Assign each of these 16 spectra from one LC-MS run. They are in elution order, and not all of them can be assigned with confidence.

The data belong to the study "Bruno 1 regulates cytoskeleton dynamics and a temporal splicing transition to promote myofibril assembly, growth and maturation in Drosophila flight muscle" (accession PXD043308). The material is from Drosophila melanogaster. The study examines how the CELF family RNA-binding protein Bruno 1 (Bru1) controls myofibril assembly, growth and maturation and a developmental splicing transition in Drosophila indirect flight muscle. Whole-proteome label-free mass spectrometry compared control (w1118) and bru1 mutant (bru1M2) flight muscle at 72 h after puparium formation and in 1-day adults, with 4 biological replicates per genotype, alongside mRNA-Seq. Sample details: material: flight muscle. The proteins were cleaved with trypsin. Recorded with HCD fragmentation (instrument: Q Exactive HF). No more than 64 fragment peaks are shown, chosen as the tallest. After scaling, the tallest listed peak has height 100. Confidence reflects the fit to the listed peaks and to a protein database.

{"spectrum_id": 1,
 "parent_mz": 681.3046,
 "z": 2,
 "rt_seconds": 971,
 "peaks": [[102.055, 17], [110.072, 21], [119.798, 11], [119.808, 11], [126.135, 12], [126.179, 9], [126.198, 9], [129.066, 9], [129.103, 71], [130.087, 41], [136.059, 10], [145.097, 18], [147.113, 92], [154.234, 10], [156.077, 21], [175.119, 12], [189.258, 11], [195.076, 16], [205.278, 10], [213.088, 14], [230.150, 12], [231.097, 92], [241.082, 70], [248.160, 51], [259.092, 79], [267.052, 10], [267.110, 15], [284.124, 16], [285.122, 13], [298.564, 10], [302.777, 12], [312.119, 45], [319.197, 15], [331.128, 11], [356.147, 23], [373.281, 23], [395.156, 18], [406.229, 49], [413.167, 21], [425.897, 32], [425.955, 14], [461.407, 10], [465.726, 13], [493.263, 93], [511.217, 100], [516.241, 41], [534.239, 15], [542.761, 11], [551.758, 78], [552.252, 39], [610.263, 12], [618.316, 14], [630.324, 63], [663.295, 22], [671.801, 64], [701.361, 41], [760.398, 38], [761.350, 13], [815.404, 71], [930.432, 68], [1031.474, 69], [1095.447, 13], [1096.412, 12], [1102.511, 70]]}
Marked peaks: [(147.113, "y1"), (248.160, "y2"), (319.197, "y3"), (406.229, "y4"), (493.263, "y5"), (630.324, "y6"), (701.361, "y7"), (815.404, "y8"), (930.432, "y9"), (1031.474, "y10"), (516.241, "y10++"), (1102.511, "y11"), (551.758, "y11++"), (259.092, "b2"), (129.103, "y1-H2O"), (130.087, "y1-NH3"), (230.150, "y2-H2O"), (241.082, "b2-H2O"), (312.119, "b3-H2O"), (413.167, "b4-H2O"), (1096.412, "b11-NH3"), (102.055, "a1"), (231.097, "a2"), (671.801, "precursor-H2O++"), (331.128, "int(TDN)"), (110.072, "immonium H")]
Candidate: EEATDNAHSSATK with an M+1 precursor (very strong)

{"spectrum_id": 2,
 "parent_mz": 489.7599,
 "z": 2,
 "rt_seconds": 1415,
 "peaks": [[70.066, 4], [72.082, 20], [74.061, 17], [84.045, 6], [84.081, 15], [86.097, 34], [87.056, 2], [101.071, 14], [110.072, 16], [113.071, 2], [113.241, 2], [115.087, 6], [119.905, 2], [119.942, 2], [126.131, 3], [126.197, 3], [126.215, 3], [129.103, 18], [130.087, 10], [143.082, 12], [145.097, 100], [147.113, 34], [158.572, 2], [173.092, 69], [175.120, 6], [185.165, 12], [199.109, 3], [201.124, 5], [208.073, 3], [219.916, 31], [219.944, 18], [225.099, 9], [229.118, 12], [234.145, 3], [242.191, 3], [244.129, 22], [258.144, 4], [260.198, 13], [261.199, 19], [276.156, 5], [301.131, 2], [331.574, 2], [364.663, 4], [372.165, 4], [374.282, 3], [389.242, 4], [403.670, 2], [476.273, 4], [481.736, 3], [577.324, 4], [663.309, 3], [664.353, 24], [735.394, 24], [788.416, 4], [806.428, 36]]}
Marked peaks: [(147.113, "y1"), (276.156, "y2"), (389.242, "y3"), (476.273, "y4"), (577.324, "y5"), (664.353, "y6"), (735.394, "y7"), (806.428, "y8"), (173.092, "b2"), (244.129, "b3"), (129.103, "y1-H2O"), (130.087, "y1-NH3"), (258.144, "y2-H2O"), (788.416, "y8-H2O"), (74.061, "a1"), (145.097, "a2"), (115.087, "int(AA-CO)"), (143.082, "int(AA)"), (201.124, "int(SL)"), (84.045, "immonium E-H2O"), (84.081, "immonium K-NH3"), (86.097, "immonium L/I")]
Candidate: TAAASTSLEK (very strong)

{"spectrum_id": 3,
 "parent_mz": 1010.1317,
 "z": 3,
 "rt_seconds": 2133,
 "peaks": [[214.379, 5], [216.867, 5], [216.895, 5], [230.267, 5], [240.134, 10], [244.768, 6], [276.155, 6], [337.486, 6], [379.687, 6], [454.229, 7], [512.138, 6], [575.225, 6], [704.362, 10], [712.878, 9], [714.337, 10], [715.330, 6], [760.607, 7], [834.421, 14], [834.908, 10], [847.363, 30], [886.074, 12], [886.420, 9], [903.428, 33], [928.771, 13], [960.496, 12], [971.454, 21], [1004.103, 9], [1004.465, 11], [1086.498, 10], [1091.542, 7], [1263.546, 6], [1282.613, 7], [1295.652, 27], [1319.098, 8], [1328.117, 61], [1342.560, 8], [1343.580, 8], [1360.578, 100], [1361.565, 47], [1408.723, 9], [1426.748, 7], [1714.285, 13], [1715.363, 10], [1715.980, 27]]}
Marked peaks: [(276.155, "y2"), (847.363, "y7"), (1263.546, "y11"), (1360.578, "y12"), (971.454, "y17++"), (1328.117, "y23++"), (1086.498, "b9"), (1282.613, "b11"), (834.421, "b14++"), (1342.560, "y12-H2O"), (1319.098, "y23-H2O++"), (1004.103, "precursor-NH3+++"), (454.229, "int(PVEQ)"), (714.337, "int(PTEEEK)")]
Candidate: DEKPTEEEKPVEQKPTGEEPSEEEEK with an M+1 precursor (strong)
Species: Drosophila melanogaster

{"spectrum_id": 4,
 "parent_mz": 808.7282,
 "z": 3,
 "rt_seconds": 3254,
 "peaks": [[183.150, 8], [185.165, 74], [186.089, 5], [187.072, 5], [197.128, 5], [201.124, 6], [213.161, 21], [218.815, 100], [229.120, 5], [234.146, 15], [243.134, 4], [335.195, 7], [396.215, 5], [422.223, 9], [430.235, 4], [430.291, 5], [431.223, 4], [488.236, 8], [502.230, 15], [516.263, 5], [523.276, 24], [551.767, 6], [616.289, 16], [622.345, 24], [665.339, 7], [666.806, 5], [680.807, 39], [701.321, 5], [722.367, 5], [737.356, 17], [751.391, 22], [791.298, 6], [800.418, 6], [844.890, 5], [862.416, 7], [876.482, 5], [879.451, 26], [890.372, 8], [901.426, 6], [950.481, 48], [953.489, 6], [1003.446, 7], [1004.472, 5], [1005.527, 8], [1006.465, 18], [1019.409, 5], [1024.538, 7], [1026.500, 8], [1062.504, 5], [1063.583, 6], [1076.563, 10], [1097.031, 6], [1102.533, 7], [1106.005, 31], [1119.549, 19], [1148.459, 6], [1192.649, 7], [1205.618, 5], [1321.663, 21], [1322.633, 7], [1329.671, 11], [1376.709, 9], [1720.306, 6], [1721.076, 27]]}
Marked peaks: [(234.146, "y2"), (335.195, "y3"), (422.223, "y4"), (523.276, "y5"), (622.345, "y6"), (751.391, "y7"), (879.451, "y8"), (950.481, "y9"), (1063.583, "y10"), (1321.663, "y12"), (1106.005, "y19++"), (213.161, "b2"), (737.356, "b6"), (1003.446, "b8"), (502.230, "b8++"), (1102.533, "b9"), (551.767, "b9++"), (616.289, "b10++"), (680.807, "b11++"), (901.426, "b15++"), (862.416, "y8-NH3"), (431.223, "y8-H2O++"), (185.165, "a2"), (201.124, "int(VT)"), (229.120, "int(VE)"), (243.134, "int(EL)")]
Candidate: LVEEEHEHVEELAQEVTSTSK with an M+1 precursor (very strong)
Species: Drosophila melanogaster

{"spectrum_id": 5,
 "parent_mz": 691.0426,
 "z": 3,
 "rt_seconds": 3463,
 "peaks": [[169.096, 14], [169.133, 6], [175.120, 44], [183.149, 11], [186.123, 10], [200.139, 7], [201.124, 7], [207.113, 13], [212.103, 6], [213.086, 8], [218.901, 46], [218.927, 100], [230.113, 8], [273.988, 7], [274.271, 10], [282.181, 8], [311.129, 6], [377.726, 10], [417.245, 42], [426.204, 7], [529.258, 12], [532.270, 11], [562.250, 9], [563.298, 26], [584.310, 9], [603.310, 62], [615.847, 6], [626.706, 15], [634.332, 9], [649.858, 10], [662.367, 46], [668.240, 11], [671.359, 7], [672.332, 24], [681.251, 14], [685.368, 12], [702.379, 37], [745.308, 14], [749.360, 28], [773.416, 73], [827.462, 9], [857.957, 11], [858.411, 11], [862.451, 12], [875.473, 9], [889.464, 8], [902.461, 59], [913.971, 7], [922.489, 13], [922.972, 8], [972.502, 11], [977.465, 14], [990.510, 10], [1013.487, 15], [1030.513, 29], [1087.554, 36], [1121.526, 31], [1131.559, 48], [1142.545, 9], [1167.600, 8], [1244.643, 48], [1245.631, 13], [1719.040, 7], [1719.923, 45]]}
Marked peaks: [(175.120, "y1"), (417.245, "y3"), (532.270, "y4"), (603.310, "y5"), (702.379, "y6"), (773.416, "y7"), (902.461, "y8"), (1030.513, "y9"), (1131.559, "y10"), (1244.643, "y11"), (857.957, "y15++"), (922.489, "y16++"), (529.258, "b5"), (827.462, "b7"), (649.858, "b11++"), (685.368, "b12++"), (1013.487, "y9-NH3"), (913.971, "y16-NH3++"), (875.473, "b16-H2O++"), (212.103, "int(TQ-H2O)"), (230.113, "int(TQ)")]
Candidate: KVEGDLK[Carbamidomethyl]LTQEAVADLER (moderate); alternatively K[Carbamidomethyl]VEGDLKLTQEAVADLER (very weak)
Localization is not certain.

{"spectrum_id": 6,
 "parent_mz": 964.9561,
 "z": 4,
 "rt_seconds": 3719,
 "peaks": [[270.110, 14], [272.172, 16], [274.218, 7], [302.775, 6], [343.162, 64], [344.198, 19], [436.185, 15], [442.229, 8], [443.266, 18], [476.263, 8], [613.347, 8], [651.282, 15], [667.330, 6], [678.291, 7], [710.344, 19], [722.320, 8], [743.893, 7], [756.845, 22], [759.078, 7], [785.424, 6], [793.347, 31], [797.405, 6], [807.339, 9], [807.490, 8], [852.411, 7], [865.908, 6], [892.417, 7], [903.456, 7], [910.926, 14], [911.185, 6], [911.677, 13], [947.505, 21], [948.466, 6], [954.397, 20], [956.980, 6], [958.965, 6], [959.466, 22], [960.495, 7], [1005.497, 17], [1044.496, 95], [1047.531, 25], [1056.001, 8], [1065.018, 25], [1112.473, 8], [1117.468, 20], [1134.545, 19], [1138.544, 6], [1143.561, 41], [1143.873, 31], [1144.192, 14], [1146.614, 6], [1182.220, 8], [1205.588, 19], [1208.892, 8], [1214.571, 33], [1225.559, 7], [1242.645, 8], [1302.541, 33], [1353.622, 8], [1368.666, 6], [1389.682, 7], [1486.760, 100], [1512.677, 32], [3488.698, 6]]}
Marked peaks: [(436.185, "y3"), (678.291, "y5"), (807.339, "y6"), (954.397, "y7"), (1117.468, "y8"), (1302.541, "y10"), (1512.677, "y12"), (756.845, "y12++"), (1143.873, "y29+++"), (1182.220, "y30+++"), (1214.571, "y31+++"), (270.110, "int(PDG)"), (343.162, "int(GPST)")]
Candidate: TLPDGPSTYLN[Deamidated]HERPLIDHGEPIGQYFENQC[Carbamidomethyl]EK with an M+1 precursor (moderate); alternatively TLPDGPSTYLNHERPLIDHGEPIGQYFENQC[Carbamidomethyl]EK with an M+2 precursor (very weak)
The 1 Da shift has two readings: isotope or deamidation.

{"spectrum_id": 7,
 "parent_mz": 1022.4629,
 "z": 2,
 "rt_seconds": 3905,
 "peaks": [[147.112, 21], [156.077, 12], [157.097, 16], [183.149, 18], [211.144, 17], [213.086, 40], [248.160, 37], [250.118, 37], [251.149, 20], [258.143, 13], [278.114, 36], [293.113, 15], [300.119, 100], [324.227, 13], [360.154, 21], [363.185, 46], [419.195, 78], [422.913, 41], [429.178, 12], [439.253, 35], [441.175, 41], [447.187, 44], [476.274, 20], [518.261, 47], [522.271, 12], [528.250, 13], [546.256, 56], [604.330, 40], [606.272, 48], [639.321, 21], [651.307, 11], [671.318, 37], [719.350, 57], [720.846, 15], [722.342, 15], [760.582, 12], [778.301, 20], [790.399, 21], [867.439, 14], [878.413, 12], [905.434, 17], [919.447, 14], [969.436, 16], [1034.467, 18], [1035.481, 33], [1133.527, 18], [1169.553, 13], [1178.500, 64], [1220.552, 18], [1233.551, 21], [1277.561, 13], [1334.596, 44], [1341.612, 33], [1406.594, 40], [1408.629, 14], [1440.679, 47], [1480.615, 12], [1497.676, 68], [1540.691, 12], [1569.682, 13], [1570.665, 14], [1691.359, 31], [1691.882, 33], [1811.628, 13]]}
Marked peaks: [(147.112, "y1"), (248.160, "y2"), (363.185, "y3"), (606.272, "y5"), (719.350, "y6"), (790.399, "y7"), (919.447, "y8"), (1034.467, "y9"), (1133.527, "y10"), (1220.552, "y11"), (1334.596, "y12"), (1497.676, "y13"), (300.119, "b3"), (447.187, "b4"), (546.256, "b5"), (1480.615, "y13-NH3"), (969.436, "y17-H2O++"), (429.178, "b4-H2O"), (528.250, "b5-H2O"), (157.097, "a2"), (419.195, "a4"), (518.261, "a5"), (360.154, "int(PDF)")]
Candidate: SPDFVYNSVDEAIQDDTK with an M+1 precursor (very strong)
Species: Drosophila melanogaster

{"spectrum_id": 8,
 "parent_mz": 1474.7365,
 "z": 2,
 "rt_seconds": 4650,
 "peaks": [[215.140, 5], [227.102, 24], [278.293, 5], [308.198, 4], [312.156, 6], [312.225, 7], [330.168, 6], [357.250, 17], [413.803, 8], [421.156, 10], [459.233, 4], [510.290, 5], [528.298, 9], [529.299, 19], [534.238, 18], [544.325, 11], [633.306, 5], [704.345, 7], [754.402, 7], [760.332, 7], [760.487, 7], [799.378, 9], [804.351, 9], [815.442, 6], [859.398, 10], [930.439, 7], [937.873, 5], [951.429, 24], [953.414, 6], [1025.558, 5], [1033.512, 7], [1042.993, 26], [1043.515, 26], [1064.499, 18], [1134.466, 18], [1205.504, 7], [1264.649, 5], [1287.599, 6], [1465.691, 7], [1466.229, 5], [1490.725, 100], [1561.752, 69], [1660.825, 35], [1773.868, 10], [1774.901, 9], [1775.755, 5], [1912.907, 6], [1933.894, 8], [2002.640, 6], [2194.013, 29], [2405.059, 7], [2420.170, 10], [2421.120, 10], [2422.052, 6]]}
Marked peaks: [(357.250, "y3"), (529.299, "y5"), (804.351, "y7"), (951.429, "y8"), (1064.499, "y9"), (1264.649, "y11"), (1490.725, "y13"), (1561.752, "y14"), (1660.825, "y15"), (2194.013, "y19"), (2420.170, "y21"), (312.225, "b3"), (528.298, "b5"), (754.402, "b7"), (510.290, "b5-H2O"), (1465.691, "precursor-NH3++"), (215.140, "int(LT)"), (227.102, "int(PE)"), (312.156, "int(LTD-H2O)"), (330.168, "int(LTD)"), (421.156, "int(PYC[Carbamidomethyl])"), (534.238, "int(PYC[Carbamidomethyl]I)"), (633.306, "int(PYC[Carbamidomethyl]IV)"), (704.345, "int(PYC[Carbamidomethyl]IVA)"), (760.332, "int(PEPYC[Carbamidomethyl]I)")]
Candidate: VVLTDPEPYC[Carbamidomethyl]IVAPETVIFC[Carbamidomethyl]DGDPIK with an M+1 precursor (strong)

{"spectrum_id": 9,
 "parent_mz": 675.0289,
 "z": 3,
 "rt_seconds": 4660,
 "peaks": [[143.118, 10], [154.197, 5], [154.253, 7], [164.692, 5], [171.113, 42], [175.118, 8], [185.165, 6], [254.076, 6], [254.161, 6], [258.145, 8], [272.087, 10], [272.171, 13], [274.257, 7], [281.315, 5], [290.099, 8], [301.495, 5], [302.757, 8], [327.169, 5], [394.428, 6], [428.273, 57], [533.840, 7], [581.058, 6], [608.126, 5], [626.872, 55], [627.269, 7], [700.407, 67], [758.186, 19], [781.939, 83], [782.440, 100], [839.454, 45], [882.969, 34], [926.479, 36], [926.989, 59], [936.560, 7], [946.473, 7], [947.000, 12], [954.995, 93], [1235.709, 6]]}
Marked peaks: [(175.118, "y1"), (272.171, "y2"), (428.273, "y3"), (533.840, "y9++"), (626.872, "y11++"), (700.407, "y12++"), (781.939, "y13++"), (839.454, "y14++"), (882.969, "y15++"), (926.479, "y16++"), (954.995, "y17++"), (171.113, "b2"), (258.145, "b3"), (254.161, "y2-H2O"), (936.560, "y8-NH3"), (1235.709, "y11-NH3"), (946.473, "y17-NH3++"), (327.169, "b4-H2O"), (143.118, "a2"), (272.087, "int(SSD-H2O)"), (290.099, "int(SSD)"), (782.440, "y13++ M+1"), (926.989, "y16++ M+1")]
Candidate: LGSSDYFGEIALLLDRPR with an M+1 precursor (very strong)

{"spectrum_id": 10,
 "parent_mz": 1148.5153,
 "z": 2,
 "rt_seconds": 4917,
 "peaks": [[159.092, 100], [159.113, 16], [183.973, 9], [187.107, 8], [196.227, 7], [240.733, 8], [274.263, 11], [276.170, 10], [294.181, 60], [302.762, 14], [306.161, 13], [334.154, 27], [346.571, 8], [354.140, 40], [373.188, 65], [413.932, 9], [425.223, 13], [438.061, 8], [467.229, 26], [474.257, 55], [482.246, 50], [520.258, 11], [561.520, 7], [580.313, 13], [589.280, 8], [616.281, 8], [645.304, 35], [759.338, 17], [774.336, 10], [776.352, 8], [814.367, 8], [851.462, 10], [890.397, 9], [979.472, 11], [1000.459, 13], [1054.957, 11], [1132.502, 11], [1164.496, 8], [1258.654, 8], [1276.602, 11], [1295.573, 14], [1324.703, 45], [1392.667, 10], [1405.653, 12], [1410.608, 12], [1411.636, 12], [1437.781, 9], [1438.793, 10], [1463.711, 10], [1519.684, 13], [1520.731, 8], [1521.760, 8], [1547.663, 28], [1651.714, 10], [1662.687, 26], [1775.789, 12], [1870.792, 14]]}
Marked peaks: [(294.181, "y2"), (425.223, "y3"), (482.246, "y4"), (645.304, "y5"), (776.352, "y6"), (890.397, "y7"), (1132.502, "y9"), (1295.573, "y10"), (1410.608, "y11"), (1547.663, "y12"), (774.336, "y12++"), (1662.687, "y13"), (1775.789, "y14"), (1054.957, "y16++"), (187.107, "b2"), (373.188, "b3"), (520.258, "b4"), (1000.459, "b8"), (1276.602, "b10"), (1405.653, "b11"), (1519.684, "b12"), (1870.792, "b15"), (276.170, "y2-H2O"), (159.113, "a2"), (306.161, "int(WF-CO)"), (334.154, "int(WF)"), (159.092, "immonium W")]
Candidate: SVWFLDHDYLENMYGMFK with an M+1 precursor (very strong)
Species: Drosophila melanogaster

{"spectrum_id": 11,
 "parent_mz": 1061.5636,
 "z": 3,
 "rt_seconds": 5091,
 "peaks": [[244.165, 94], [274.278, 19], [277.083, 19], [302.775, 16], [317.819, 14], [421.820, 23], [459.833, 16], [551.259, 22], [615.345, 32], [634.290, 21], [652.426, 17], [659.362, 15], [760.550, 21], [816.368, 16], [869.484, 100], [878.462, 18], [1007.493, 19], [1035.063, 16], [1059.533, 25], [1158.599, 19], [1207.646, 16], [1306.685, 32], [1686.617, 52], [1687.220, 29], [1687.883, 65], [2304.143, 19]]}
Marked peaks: [(244.165, "y2"), (615.345, "y6"), (1059.533, "y10"), (1158.599, "y11"), (869.484, "b8"), (551.259, "int(PPNQN)")]
Candidate: IIGVM[Oxidation]EPLPPNQNTLLEFVDETVGTNVPK with an M+2 precursor (weak)

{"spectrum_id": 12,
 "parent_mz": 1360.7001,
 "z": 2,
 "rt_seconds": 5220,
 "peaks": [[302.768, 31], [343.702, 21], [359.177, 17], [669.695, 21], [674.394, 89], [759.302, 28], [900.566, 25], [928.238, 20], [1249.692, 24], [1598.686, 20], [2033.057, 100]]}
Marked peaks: [(674.394, "y6"), (900.566, "y8"), (1249.692, "y11"), (2033.057, "y19")]
Candidate: VSADQWPNGTEATISFDLLPAFLAR with an M+1 precursor (weak)

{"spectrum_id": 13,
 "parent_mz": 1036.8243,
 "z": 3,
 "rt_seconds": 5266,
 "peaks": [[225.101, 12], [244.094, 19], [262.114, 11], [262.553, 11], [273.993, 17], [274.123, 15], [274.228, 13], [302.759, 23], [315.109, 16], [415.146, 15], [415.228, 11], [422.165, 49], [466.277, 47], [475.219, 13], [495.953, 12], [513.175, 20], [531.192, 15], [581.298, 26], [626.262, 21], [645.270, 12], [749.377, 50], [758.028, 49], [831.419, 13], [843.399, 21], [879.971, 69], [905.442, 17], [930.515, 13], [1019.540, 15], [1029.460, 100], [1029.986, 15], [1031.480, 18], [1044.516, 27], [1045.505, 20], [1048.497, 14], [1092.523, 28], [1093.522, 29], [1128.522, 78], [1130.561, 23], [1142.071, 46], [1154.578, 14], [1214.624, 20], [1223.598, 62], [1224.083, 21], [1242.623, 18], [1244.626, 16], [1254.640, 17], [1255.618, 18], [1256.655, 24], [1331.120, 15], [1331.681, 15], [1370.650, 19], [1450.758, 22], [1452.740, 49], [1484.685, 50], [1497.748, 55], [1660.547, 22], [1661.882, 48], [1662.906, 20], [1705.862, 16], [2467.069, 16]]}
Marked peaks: [(466.277, "y3"), (581.298, "y4"), (843.399, "y6"), (1029.460, "y8"), (1128.522, "y9"), (1370.650, "y11"), (1484.685, "y12"), (1092.523, "y18++"), (1142.071, "y19++"), (1223.598, "y20++"), (905.442, "y15-NH3++"), (531.192, "b5-H2O")]
Candidate: ETGC[Carbamidomethyl]TLYVIEDQTINEIVGEFDDYRK with an M+1 precursor (strong)

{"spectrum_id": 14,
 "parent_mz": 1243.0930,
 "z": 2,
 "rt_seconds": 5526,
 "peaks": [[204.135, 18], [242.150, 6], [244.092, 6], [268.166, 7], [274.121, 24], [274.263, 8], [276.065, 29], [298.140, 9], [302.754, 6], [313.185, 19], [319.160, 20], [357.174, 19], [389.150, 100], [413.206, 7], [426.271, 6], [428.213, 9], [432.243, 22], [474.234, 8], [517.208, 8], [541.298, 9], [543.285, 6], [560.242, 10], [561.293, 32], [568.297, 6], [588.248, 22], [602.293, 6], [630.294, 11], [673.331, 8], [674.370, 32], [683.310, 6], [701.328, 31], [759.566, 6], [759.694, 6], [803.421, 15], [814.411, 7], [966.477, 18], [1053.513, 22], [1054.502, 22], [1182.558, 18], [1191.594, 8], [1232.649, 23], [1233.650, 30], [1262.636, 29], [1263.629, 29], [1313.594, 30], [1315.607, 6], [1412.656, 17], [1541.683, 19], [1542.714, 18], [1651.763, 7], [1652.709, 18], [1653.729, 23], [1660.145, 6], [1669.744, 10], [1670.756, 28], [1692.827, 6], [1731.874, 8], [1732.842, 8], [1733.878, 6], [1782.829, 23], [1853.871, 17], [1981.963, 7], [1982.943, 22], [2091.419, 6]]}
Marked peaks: [(204.135, "y2"), (319.160, "y3"), (432.243, "y4"), (561.293, "y5"), (674.370, "y6"), (803.421, "y7"), (966.477, "y8"), (1053.513, "y9"), (1182.558, "y10"), (1313.594, "y11"), (1412.656, "y12"), (1541.683, "y13"), (1669.744, "y14"), (1782.829, "y15"), (1853.871, "y16"), (1981.963, "y18"), (274.121, "b2"), (389.150, "b3"), (630.294, "b6"), (701.328, "b7"), (814.411, "b8"), (543.285, "y5-H2O"), (1651.763, "y14-H2O"), (1652.709, "y14-NH3"), (683.310, "b7-H2O"), (1054.502, "b10-NH3"), (602.293, "a6"), (673.331, "a7"), (242.150, "int(IQ)"), (276.065, "int(C[Carbamidomethyl]D)"), (313.185, "int(AIQ)"), (357.174, "int(QEV)"), (1670.756, "y14 M+1")]
Candidate: LC[Carbamidomethyl]DIGAAIQEVMESYEIELDGK with an M+2 precursor (very strong)
Species: Drosophila melanogaster

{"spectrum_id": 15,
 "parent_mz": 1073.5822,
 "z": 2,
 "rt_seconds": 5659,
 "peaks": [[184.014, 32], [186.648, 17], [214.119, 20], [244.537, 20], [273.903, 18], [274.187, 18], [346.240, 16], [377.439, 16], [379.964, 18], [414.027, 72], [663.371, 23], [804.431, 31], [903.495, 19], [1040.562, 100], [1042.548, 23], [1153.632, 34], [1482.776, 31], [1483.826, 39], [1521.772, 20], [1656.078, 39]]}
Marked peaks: [(804.431, "y8"), (903.495, "y9"), (1040.562, "y10"), (1153.632, "y11"), (1482.776, "y14"), (214.119, "b2")]
Candidate: NVATYITDLLHVFGAISGPR with an M+2 precursor (strong)
Species: Drosophila melanogaster

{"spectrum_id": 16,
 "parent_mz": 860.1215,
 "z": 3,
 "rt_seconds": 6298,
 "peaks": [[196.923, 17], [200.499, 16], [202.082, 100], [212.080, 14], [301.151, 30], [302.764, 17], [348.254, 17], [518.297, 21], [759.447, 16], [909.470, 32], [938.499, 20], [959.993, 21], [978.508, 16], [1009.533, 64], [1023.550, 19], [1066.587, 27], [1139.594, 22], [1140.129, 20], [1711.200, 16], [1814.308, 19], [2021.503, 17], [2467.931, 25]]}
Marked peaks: [(518.297, "y4"), (909.470, "y15++"), (959.993, "y16++"), (1009.533, "y17++"), (1139.594, "y19++"), (202.082, "b2"), (301.151, "b3"), (938.499, "b9-NH3")]
Candidate: SNVFIVTPPFIVGYLIYDLTER, carrying a sodium ion in place of a proton (+21.982 Da) at an undetermined site (weak)